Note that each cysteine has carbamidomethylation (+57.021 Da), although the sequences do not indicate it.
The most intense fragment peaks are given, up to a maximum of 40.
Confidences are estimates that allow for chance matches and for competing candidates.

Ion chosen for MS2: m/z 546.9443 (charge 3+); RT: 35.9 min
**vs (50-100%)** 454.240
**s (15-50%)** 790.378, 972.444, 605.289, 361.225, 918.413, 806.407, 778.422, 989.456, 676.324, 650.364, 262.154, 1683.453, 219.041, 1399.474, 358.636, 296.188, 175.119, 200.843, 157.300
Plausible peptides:
1. RAPEPVAGANAEDVSR | very high
Chemical formula: C67H111N23O25
Calculated mass: 1637.8121 Da
Share of listed intensity explained: 71%
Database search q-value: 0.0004
Protein: MICOS complex subunit (BV898_08403, A0A1W0WQL0)
Order not fixed by the main ion series: R1-E4, P5-V6, E12-D13
Fragment annotation:
| m/z | ion |
|---|---|
| 175.119 | y1 |
| 262.154 | y2 |
| 361.225 | y3 |
| 454.240 | b4 |
| 605.289 | y5 |
| 650.364 | b6 |
| 676.324 | y6 |
| 778.422 | b8 |
| 790.378 | y7 |
| 918.413 | y9 |
| 972.444 | y10-NH3 |
| 989.456 | y10 |

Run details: The study covers Ramazzottius varieornatus and Hypsibius exemplaris. Storage cells from 100 starved adults per replicate isolated in HBSS, filtered (35 µm), processed with iST kit (lysis, trypsin digestion); nanoLC C18 120 min gradient, Orbitrap Exploris 480 with FAIMS (CV -45/-60), DDA HCD. Experimental condition: material: storage cells; treatment: starved 48 h. Digested with trypsin. Instrument used: Orbitrap Exploris 480. Fragmentation used: HCD.